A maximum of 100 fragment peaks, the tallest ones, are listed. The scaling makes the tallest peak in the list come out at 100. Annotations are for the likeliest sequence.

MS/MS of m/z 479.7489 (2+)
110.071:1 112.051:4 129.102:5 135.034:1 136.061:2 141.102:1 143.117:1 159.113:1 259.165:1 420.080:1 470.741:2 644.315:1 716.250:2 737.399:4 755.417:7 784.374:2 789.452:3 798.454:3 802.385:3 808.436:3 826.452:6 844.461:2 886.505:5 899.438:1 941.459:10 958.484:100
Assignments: 644.315 -> y(6), 802.385 -> y(8) +TG, 784.374 -> b(8), 470.741 -> p-H2O^2+, 958.484 -> p
ID: RTGPPMGSR
Estimated probability: 90%
Calculated mass: 957.4814 Da | Precursor error: +1.9 ppm | Cleavages seen: 3 of 8 | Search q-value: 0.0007 | Protein match: Eukaryotic translation initiation factor 4H (EIF4H, Q15056) | Location: 175-183 | Protein's organism: Homo sapiens | Stretches of unproven order: T2-G3, P4-S8

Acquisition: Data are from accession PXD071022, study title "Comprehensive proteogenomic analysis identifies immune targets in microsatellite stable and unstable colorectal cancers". Origin (species): Homo sapiens. Recorded for this sample: material: primary tumor tissue (colon); clinical group: colorectal adenocarcinoma; extract: HLA class I peptides (W6/32 immunoprecipitation). The workflow contained no protease digestion step. Data acquired on Orbitrap Ascend.